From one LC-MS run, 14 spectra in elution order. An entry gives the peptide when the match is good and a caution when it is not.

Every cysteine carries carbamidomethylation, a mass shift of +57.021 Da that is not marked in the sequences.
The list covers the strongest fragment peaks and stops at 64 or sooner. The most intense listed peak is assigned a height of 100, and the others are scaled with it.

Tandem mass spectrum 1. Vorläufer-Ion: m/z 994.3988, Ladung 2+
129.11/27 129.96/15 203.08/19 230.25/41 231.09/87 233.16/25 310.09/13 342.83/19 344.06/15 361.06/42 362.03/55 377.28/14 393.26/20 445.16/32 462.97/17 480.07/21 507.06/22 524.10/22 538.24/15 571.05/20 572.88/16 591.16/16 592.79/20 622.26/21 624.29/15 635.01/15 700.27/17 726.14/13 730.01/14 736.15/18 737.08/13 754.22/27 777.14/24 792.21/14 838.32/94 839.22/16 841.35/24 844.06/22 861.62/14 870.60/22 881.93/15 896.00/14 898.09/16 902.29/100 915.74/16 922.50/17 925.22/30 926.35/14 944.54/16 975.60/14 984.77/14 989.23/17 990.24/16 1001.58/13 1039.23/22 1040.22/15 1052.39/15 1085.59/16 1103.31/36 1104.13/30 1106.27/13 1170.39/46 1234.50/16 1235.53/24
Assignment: TEMTQYMNSPSM[+15.9949]NM[+15.9949]YK
Certainty: 99%
Elemental formula: C81H126N20O30S4 | Calculated mass: 1986.7832 Da | Matched intensity: 37% | Order not fixed by the main ion series: T1-E2, P10-M12, N13-M14, Y15-K16
Fragment annotation:
y7	902.29
b2	231.09
b3	362.03
y9	1103.31
b4-H2O	445.16
y9 M+1	1104.13
b6	754.22
y1-H2O	129.11
y4	571.05
a2	203.08
b6-H2O	736.15
b4	462.97
y5-H2O	700.27
y8	989.23
b5	591.16
y10	1234.50
y2	310.09
a6	726.14

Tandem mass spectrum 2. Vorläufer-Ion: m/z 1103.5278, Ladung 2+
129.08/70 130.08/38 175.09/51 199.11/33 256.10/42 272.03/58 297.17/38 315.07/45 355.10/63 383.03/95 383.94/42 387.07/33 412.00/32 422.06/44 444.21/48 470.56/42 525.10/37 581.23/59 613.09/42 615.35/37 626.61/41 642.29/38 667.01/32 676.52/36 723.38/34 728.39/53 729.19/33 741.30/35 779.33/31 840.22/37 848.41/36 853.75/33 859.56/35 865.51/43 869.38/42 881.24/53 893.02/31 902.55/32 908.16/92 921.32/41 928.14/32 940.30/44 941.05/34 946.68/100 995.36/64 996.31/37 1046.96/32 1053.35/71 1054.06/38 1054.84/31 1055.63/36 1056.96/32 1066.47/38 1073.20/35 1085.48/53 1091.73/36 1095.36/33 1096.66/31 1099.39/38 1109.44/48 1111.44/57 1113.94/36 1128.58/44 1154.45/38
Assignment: SKVEIFCYALSPDDGTTFR
Certainty: 90%
Elemental formula: C98H148N24O32S | Calculated mass: 2205.0412 Da | Matched intensity: 12% | Source protein: UDP-N-acetylglucosamine--peptide N-acetylglucosaminyltransferase 110 kDa subunit (sxc, Q7KJA9) | Species: Drosophila melanogaster | Order not fixed by the main ion series: S1-V3, I5-L10, S11-D14, G15-F18
Fragment annotation:
y9	995.36
y5	581.23
y1	175.09
b4	444.21
b3	315.07
b3-H2O	297.17
y9 M+1	996.31

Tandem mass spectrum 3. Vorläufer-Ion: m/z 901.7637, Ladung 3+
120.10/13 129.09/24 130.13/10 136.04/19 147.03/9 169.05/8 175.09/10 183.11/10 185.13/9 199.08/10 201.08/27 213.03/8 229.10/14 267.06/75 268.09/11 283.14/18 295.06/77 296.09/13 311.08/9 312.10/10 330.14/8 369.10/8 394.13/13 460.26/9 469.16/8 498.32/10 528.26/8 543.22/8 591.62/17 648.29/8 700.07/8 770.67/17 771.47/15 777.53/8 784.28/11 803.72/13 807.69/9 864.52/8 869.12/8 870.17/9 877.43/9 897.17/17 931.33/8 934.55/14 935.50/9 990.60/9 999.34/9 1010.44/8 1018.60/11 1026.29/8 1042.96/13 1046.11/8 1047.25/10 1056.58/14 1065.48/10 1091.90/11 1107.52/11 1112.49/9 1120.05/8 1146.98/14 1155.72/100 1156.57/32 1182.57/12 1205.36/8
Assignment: MYVPTMIFGHLLTSSNYNDDEKK
Certainty: 90%
Elemental formula: C120H183N29O38S2 | Calculated mass: 2702.2720 Da | Matched intensity: 44% | Source protein: DNA topoisomerase 2 (Top2, P15348) | Species: Drosophila melanogaster | Order not fixed by the main ion series: M1-Y2, M6-I7, F8-S14, S15-N16, Y17-K22
Fragment annotation:
y20^2	1155.72
b2	295.06
a2	267.06
y1-H2O	129.09
Y immonium	136.04
b16^2	897.17
y16^2	934.55
y18^2	1056.58
b3	394.13
F immonium	120.10
y10-NH3	1182.57
y19^2	1107.52
y1	147.03
y9	1112.49
y21^2	1205.36

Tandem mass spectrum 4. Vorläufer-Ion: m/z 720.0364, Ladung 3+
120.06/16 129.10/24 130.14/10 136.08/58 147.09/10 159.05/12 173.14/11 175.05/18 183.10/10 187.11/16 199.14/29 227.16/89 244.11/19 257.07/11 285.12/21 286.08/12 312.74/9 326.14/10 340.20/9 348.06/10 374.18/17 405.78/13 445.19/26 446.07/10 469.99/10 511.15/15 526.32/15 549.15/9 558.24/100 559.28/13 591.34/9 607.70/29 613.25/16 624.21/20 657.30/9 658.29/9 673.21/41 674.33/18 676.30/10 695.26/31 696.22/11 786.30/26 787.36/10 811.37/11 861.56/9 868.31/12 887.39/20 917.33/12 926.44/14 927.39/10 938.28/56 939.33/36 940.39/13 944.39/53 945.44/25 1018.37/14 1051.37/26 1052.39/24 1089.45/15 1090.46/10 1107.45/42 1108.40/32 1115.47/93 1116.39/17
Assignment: HFPELADQIYGTLDIAAQR
Certainty: 99%
Elemental formula: C97H148N26O30 | Calculated mass: 2157.0855 Da | Matched intensity: 60% | Source protein: CLIP-associating protein (chb, Q9NBD7) | Species: Drosophila melanogaster | Order not fixed by the main ion series: H1-E4, A17-Q18
Fragment annotation:
y5	558.24
Y immonium	136.08
b8	938.28
y9	944.39
y10	1107.45
y6	673.21
b8 M+1	939.33
y10 M+1	1108.40
b6	695.26
b10^2	607.70
b9	1051.37
y7	786.30
y4	445.19
y9 M+1	945.44
b2 or y2-H2O	285.12
y8	887.39
b5	624.21
y1	175.05
y6 M+1	674.33
y3	374.18
F immonium	120.06
b9^2	526.32
b4	511.15
y9-H2O	926.44
b7^2	405.78
y5 M+1	559.28
b6 M+1	696.22
a2	257.07
y7 M+1	787.36
b6^2	348.06
y9-H2O M+1	927.39
y4 M+1	446.07
b5^2	312.74

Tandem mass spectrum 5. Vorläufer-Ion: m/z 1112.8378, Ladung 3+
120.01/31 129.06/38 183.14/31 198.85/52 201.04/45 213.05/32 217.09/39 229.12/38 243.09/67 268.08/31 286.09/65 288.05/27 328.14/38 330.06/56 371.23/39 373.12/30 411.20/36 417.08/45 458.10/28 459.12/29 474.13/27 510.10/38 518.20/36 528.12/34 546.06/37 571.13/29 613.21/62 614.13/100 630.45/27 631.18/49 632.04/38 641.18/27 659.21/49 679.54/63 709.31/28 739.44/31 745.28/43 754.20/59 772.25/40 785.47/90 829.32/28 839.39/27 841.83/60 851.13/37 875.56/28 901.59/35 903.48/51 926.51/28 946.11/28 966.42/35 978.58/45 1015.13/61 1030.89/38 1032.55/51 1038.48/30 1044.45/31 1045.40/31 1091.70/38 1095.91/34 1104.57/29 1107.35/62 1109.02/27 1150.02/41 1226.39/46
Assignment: DTSLELLSEAEYSSELPDMPNDAEELSSHK
Certainty: 90%
Elemental formula: C140H218N34O58S | Calculated mass: 3335.4875 Da | Matched intensity: 24% | Source protein: THO complex subunit 5 (thoc5, Q9W1F4) | Species: Drosophila melanogaster | Order not fixed by the main ion series: D1-T2, S3-L4, S8-E15, L16-M19, D22-A23, S28-K30
Fragment annotation:
y9	1015.13
y15^2	841.83
b6	659.21
y11	1226.39
b4	417.08
b7	772.25
y3	371.23
b2	217.09
y1-H2O	129.06
b5	546.06
y5	571.13
b20^2	1104.57
y7	829.32
b16-H2O^2	875.56
y4	458.10
b6-H2O	641.18

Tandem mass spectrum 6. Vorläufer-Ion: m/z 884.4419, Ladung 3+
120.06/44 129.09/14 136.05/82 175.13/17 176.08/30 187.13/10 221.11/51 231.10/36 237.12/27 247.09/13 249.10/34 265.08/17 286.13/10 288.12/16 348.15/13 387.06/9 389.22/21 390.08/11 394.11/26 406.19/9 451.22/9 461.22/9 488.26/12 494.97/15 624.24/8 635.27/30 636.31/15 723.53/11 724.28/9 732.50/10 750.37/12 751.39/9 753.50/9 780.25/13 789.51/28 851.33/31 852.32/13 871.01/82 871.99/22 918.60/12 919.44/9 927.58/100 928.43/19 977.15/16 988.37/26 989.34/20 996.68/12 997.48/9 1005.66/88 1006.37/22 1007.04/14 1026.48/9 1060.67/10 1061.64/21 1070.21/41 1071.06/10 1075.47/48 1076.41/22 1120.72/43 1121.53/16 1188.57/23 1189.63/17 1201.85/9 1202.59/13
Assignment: FTYTEGVLYNQFLSHTDFVTLR
Certainty: 99%
Elemental formula: C124H179N29O36 | Calculated mass: 2650.3068 Da | Matched intensity: 71% | Source protein: General transcription factor IIH subunit 4 (mrn, Q9VUR1) | Species: Drosophila melanogaster | Order not fixed by the main ion series: F1-T2, N10-F12
Fragment annotation:
y15^2	927.58
y17^2	1005.66
y14^2	871.01
Y immonium	136.05
a2	221.11
y9	1075.47
F immonium	120.06
y19^2	1120.72
y18^2	1070.21
b2-H2O	231.10
b2	249.10
y7	851.33
y5	635.27
y13^2	789.51
b3-H2O	394.11
y8	988.37
y10	1188.57
y9 M+1	1076.41
y3	389.22
y8 M+1	989.34
y10 M+1	1189.63
y1	175.13
y2	288.12
y16^2	977.15
y5 M+1	636.31
y20^2	1202.59
y7 M+1	852.32
y6	750.37
y15-H2O^2	918.60
y4	488.26
y12^2 or b12^2	732.50
b5-H2O	624.24

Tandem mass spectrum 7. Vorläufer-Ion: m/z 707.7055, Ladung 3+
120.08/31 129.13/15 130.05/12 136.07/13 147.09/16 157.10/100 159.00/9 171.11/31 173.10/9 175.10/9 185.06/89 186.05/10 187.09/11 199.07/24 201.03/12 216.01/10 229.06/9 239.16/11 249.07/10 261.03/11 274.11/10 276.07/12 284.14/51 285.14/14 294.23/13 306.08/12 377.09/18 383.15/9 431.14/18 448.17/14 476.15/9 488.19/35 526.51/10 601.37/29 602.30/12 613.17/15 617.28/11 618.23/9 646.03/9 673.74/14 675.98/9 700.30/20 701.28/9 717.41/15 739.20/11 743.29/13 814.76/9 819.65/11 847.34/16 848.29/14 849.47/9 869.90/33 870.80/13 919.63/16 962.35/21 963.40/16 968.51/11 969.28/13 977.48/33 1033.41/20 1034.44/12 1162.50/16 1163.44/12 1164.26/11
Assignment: AIVVTGFAAEEADFVLGHFK
Certainty: 99%
Elemental formula: C100H149N23O28 | Calculated mass: 2120.0942 Da | Matched intensity: 57% | Source protein: Zinc finger protein swm (swm, Q9VIV2) | Species: Drosophila melanogaster | Order not fixed by the main ion series: A1-I2, G6-F7, A8-E10
Fragment annotation:
a2	157.10
b2	185.06
b3	284.14
y4	488.19
y16^2	869.90
F immonium	120.08
y5	601.37
y8	962.35
y6	700.30
y9	1033.41
y3	431.14
y7	847.34
y17^2	919.63
y8 M+1	963.40
y1	147.09
y10	1162.50
y13^2	717.41
y2	294.23
y10 M+1	1163.44
y2-H2O	276.07
y9 M+1	1034.44
y5 M+1	602.30
y15^2	819.65
y3^2	216.01
b4	383.15
y6 M+1	701.28

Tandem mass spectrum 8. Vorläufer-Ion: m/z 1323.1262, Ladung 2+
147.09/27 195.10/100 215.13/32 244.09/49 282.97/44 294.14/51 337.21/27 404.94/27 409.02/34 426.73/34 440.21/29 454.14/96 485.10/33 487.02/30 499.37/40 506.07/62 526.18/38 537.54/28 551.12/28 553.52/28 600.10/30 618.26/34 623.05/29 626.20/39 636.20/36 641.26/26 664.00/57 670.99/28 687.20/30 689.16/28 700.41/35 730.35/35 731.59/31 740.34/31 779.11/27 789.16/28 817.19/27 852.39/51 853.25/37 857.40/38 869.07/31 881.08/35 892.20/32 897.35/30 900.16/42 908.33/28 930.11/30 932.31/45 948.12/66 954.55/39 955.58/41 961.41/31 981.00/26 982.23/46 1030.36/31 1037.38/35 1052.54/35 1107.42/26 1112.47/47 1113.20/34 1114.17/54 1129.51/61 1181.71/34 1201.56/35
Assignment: GHVDTDNLETDEVDEEIVEFLVK
Certainty: 90%
Elemental formula: C114H177N27O45 | Calculated mass: 2644.2392 Da | Matched intensity: 12% | Source protein: Eukaryotic translation initiation factor 3 subunit B (eIF3b, Q0E940) | Species: Drosophila melanogaster | Order not fixed by the main ion series: G1-H2, T5-L8, E9-V22
Fragment annotation:
b2	195.10
b8	852.39
b3	294.14
b4	409.02
y15^2	897.35
y1	147.09

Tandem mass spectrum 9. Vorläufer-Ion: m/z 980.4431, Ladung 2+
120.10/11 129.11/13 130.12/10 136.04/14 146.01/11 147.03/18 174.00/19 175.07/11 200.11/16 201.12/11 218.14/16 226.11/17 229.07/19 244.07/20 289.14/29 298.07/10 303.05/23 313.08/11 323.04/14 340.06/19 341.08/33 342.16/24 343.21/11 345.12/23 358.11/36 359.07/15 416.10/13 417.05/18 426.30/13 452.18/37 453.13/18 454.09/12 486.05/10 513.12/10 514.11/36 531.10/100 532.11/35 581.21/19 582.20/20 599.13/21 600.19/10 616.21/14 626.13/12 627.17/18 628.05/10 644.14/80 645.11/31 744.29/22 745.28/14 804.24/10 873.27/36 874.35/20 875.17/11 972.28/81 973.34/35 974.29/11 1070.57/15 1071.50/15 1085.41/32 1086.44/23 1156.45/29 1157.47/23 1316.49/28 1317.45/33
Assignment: [+42.0106]-MENNICAIVEYEYAAK
Certainty: 99%
Elemental formula: C85H130N20O29S2 | Calculated mass: 1958.8754 Da | Matched intensity: 63% | Source protein: CIN85 and CD2AP related, isoform J (cindr, A0A0B4KI34) | Species: Drosophila melanogaster | Order not fixed by the main ion series: none
Fragment annotation:
b4	531.10
y8	972.28
b5	644.14
y4	452.18
y7	873.27
b4-NH3	514.11
y8 M+1	973.34
b4 M+1	532.11
y9	1085.41
b5 M+1	645.11
y10	1156.45
y3	289.14
y11	1316.49
b2	303.05
y9 M+1	1086.44
y10 M+1	1157.47
y6	744.29
y7 M+1	874.35
b1	174.00
y5	581.21
b5-NH3	627.17
b3	417.05
y1	147.03
y2	218.14
y2-H2O	200.11
a5	616.21
y6 M+1	745.28
Y immonium	136.04
b5-H2O	626.13
a1	146.01
b4-H2O	513.12
b6	804.24

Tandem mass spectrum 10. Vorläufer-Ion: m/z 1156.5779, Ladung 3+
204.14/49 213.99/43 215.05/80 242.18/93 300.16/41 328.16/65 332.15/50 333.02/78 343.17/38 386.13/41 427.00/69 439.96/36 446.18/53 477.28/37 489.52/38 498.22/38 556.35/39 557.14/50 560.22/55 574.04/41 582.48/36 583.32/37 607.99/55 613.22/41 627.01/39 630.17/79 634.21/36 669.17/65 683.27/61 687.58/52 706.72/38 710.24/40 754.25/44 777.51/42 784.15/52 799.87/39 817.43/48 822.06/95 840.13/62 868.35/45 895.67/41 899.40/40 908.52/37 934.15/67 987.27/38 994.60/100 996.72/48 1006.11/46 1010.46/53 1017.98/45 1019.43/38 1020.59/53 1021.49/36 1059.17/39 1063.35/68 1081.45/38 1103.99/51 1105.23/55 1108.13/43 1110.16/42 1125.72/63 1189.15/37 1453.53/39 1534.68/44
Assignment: LTPDMEPIPCKPIFFDLAM[+15.9949]TYVELPSLEGK
Certainty: 70%
Also possible: LTPDM[+15.9949]EPIPCKPIFFDLAMTYVELPSLEGK 20%
Positional isomers that this scan does not fully resolve.
Source protein: Signal recognition particle subunit SRP68 (Srp68, Q9VSS2) | Species: Drosophila melanogaster
Fragment annotation, assuming the first:
b2	215.05
y6	630.17
y3	333.02
b4	427.00
y4	446.18
b7	784.15
y2	204.14
y23^3	895.67
y13	1453.53

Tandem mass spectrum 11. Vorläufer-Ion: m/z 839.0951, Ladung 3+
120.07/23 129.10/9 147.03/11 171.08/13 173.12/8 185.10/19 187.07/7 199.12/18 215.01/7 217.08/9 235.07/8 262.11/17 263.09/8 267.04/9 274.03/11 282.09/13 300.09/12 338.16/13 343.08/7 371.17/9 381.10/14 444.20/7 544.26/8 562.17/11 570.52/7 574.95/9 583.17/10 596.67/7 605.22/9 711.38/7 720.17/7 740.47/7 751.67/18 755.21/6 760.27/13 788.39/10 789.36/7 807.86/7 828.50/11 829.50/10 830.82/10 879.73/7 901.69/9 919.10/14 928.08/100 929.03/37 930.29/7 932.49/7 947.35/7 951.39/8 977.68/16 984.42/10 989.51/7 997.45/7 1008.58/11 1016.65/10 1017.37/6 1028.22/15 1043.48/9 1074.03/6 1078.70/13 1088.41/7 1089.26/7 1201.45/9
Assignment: FDPTTVPTITQLLHEINAFDDK
Certainty: 99%
Elemental formula: C114H175N27O37 | Calculated mass: 2514.2642 Da | Matched intensity: 36% | Source protein: DNA primase small subunit (Prim1, Q24317) | Species: Drosophila melanogaster | Order not fixed by the main ion series: F1-P3, T8-L13, E15-D20
Fragment annotation:
y16^2	928.08
F immonium	120.07
y2	262.11
y17^2	977.68
y18^2	1028.22
y16-H2O^2	919.10
y19^2	1078.70
b5	562.17
y1	147.03
y10 or b11	1201.45
y1-H2O	129.10
a2	235.07
b5-H2O	544.26
y8	951.39
y9	1088.41
y15^2	879.73

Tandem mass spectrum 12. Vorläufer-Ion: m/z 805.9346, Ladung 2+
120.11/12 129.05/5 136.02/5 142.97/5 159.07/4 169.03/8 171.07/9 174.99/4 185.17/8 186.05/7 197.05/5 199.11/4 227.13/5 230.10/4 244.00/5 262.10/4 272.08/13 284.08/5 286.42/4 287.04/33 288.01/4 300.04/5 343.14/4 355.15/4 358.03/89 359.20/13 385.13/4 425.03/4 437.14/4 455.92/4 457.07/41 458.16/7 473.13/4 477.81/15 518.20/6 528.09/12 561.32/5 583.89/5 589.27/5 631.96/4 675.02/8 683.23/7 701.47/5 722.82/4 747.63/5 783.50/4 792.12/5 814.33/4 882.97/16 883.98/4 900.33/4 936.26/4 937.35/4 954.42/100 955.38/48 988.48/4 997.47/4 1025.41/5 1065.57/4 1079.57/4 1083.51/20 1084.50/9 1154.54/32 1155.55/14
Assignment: [+42.0106]-MIAVAEPPLEFVPR
Certainty: 99%
Elemental formula: C75H119N17O20S | Calculated mass: 1609.8538 Da | Matched intensity: 66% | Source protein: Shattered (shtd, Q9VXV3) | Species: Drosophila melanogaster | Order not fixed by the main ion series: M1-I2, P7-E10, F11-V12
Fragment annotation:
y8	954.42
b3	358.03
y8 M+1	955.38
b4	457.07
b2	287.04
y10	1154.54
y9	1083.51
y8^2	477.81
y10 M+1	1155.55
y2	272.08
b3 M+1	359.20
b5	528.09
F immonium	120.11
y9 M+1	1084.50
b4 M+1	458.16
y4	518.20
y1	174.99

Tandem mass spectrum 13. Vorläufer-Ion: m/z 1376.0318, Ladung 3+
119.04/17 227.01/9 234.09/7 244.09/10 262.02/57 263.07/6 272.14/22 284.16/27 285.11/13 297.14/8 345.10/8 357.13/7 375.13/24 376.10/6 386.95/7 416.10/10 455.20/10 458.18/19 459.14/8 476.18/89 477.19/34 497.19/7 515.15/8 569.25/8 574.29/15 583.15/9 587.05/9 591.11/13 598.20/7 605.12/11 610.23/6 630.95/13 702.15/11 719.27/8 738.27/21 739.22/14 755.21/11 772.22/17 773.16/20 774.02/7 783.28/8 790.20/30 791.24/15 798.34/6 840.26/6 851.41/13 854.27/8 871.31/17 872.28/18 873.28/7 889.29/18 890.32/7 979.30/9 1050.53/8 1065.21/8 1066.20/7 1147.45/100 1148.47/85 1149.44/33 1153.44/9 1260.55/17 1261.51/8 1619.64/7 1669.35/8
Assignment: TCITENAVYQYLSPELDKLQLESGILPAQIFDGFPR
Certainty: 90%
Elemental formula: C187H289N45O58S | Calculated mass: 4125.0769 Da | Matched intensity: 69% | Source protein: Uncharacterized protein, isoform D (Dmel\CG31974, M9PDQ9) | Species: Drosophila melanogaster | Order not fixed by the main ion series: T1-C2, T4-E5, Y9-D17, K18-I25, D32-F34, P35-R36
Fragment annotation:
y10	1147.45
y4 or b4	476.18
y10 M+1	1148.47
b2	262.02
b7	790.20
b3	375.13
y2	272.14
y6	738.27
b7-NH3	773.16
y4-H2O or b4-H2O	458.18
b8-NH3	872.28
b8	889.29
b8-H2O	871.31
b7-H2O	772.22
y11	1260.55
b7 M+1	791.24
y11^2	630.95
y7	851.41
y5	591.11
b5	605.12
b6-NH3	702.15
b2-H2O	244.09
y8	979.30
y19^2	1065.21
y11 M+1	1261.51
y9	1050.53
y29^2	1669.35
b6	719.27
b8-NH3 M+1	873.28
b3-H2O	357.13
b7-NH3 M+1	774.02
y28^2	1619.64
a2	234.09
b8 M+1	890.32
b3 M+1	376.10

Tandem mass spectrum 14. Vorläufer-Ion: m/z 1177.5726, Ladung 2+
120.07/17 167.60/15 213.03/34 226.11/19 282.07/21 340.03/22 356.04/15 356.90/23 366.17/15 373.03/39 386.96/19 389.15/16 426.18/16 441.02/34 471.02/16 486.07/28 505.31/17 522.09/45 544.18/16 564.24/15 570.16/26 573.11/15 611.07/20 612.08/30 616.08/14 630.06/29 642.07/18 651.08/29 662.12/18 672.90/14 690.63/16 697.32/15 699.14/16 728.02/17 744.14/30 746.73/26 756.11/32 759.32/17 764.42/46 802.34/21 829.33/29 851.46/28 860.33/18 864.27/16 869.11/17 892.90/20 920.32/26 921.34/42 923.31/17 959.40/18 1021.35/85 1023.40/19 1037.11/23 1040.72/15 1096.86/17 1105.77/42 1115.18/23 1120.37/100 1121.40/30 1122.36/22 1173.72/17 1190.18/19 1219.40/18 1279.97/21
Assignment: GSPDCLSGLTFVVTGVLESMER
Certainty: 90%
Elemental formula: C100H164N26O35S2 | Calculated mass: 2353.1294 Da | Matched intensity: 33% | Source protein: Replication factor C subunit 1 (Gnf1, P35600) | Species: Drosophila melanogaster | Order not fixed by the main ion series: G1-S2, P3-D4, C5-L6, S7-F11, G15-L17, S19-R22
Fragment annotation:
y10	1120.37
y9	1021.35
y4	522.09
y20^2	1105.77
b8-H2O	756.11
y10 M+1	1121.40
b6-H2O	612.08
y5	651.08
b6	630.06
y8	920.32
b4	356.90
y11	1219.40
F immonium	120.07
b7-H2O	699.14

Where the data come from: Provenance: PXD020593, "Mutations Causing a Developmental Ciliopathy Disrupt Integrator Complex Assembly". Species in the dataset: Drosophila melanogaster and Homo sapiens. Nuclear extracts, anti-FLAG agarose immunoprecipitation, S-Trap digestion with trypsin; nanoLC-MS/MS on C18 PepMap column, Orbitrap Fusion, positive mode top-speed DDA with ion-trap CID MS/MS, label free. Sample details: strain: S2. The protein sample was treated with trypsin for digestion. Spectrometer: Orbitrap Fusion. Fragment masses are of low resolution, good to about 0.5 m/z.